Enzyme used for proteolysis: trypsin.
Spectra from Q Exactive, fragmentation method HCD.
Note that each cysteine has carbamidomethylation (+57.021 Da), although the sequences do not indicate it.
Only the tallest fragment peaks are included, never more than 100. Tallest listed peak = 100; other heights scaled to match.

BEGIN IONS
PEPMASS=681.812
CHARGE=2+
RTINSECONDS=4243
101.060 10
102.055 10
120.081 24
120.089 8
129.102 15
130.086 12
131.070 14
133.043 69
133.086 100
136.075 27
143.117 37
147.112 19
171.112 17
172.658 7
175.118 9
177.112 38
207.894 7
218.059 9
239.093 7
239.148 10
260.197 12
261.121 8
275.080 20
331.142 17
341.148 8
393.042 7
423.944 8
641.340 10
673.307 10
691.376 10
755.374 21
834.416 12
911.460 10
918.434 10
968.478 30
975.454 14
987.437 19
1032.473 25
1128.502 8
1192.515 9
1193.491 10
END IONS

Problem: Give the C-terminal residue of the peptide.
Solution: K (lysine).

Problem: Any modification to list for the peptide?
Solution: Yes; oxidation on M10.

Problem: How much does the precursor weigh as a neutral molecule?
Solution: 1361.609 Da, i.e. (m/z − 1.00728) × 2.

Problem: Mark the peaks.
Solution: y1+ = 147.112, y2+ = 260.197, y5+ = 641.340, y6+ = 755.374, y7+ = 918.434, y8+ = 975.454, y9+ = 1032.473, y10+ = 1192.515, b2+ = 171.112, b3+ = 331.142, y1-H2O+ = 129.102, y1-NH3+ = 130.086, y6-CH4SO+ = 691.376, y8-CH4SO+ = 911.460, y9-CH4SO+ = 968.478, y10-CH4SO+ = 1128.502, a2+ = 143.117, internal CGG = 275.080, immonium F = 120.081, immonium C(cam) = 133.043, immonium Y = 136.075

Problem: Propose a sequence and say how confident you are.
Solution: GLCGGYNSFM(+15.99)IK
Confidence: 99%

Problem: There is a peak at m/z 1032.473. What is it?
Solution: m/z: 1032.473 | Ion: y9+ | Description: the last 9 residues (GGYNSFMIK), charge 1+

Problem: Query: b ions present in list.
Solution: b2 and b3.

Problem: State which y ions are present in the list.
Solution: y1, y2, y5, y6, y7, y8, y9 and y10.